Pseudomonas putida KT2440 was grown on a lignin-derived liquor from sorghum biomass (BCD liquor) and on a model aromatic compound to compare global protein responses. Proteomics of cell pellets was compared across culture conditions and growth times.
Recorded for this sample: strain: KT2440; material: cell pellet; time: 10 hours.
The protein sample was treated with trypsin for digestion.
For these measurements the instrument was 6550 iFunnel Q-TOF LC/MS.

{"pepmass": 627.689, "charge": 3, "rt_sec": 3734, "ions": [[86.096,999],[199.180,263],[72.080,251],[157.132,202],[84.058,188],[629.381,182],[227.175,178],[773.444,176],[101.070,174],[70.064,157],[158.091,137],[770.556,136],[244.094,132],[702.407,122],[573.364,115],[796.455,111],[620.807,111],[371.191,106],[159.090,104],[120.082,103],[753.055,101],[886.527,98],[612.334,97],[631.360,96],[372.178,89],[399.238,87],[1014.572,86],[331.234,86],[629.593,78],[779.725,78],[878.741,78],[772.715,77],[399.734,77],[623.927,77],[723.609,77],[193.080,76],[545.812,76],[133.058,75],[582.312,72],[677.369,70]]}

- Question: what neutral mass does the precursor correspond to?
  The calculation (m/z − 1.00728) × 3 returns 1880.045 Da.

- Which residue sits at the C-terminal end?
  Lysine, symbol K.

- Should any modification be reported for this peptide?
  Nope.

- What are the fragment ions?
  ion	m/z
y3 +ALK	331.234
y5 +LE	573.364
y6 +E	702.407
y7 +A	773.444
y8 +L	886.527
y9 +Q	1014.572
b2 +LL	227.175
b5 +EQQ	612.334
b7 +LA	796.455
a2	199.180
LEQ internal	371.191
ELE internal	372.178
imm(L/I)	86.096
imm(Q)	101.070

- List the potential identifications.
  LLEQQLAAQLAELEALK
Estimated confidence: 0.99
Next best: none found

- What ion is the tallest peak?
  m/z 86.096 represents imm(L/I), namely the immonium ion of leucine or isoleucine.

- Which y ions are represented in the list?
  y3, y5, y6, y7, y8 and y9.

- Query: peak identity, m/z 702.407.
  The ion at m/z 702.407 is y6, corresponding to the last 6 residues (ELEALK), charge 1+.

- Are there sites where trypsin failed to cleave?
  Count: 0.